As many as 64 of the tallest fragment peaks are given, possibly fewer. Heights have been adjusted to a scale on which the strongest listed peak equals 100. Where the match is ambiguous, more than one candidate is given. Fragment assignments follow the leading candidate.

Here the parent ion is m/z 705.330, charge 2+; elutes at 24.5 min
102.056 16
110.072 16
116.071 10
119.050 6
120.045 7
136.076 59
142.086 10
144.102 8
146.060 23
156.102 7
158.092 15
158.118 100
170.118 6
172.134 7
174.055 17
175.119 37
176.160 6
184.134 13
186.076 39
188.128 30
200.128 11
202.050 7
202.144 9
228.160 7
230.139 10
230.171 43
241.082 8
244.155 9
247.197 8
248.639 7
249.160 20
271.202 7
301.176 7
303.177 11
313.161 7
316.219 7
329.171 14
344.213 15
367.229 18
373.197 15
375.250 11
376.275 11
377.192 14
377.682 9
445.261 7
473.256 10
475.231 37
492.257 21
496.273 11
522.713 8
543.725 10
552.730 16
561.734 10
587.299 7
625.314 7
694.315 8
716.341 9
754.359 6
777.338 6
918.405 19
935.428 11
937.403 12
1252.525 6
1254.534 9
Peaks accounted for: 102.056 (E immonium) | 158.092 (y1-17) | 175.119 (y1) | 230.171 (intact tag) | 316.219 (a1) | 344.213 (b1) | 445.261 (a2) | 473.256 (b2) | 475.231 (y3-17) | 492.257 (y3) | 587.299 (b4) | 694.315 (y5) | 716.341 (b5) | 918.405 (b7) | 937.403 (y8)
Possible peptides:
#1 (tmt)-NEGGESDW(diox)VR [highly likely]
Mods: a TMT 6/10/11-plex tag on the N-terminus and dioxidation on W8
Elemental formula: C55[13C]4H89N16[15N]O23
Calculated monoisotopic mass: 1408.6422 Da
Share of listed intensity explained: 28%
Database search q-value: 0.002
Protein: Titin (Ttn, A2ASS6)

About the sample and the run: Sample organism: Mus musculus. The sample: strain: C57BL/6 background; material: tibialis anterior muscle; health: mixed: healthy and Duchenne muscular dystrophy models; time: 80 weeks of age; multiplexed genotypes: wild type, mdx, mdx52 (3 mice each); fraction: IEF fraction 22. Protease: trypsin. Setup: Q Exactive, HCD.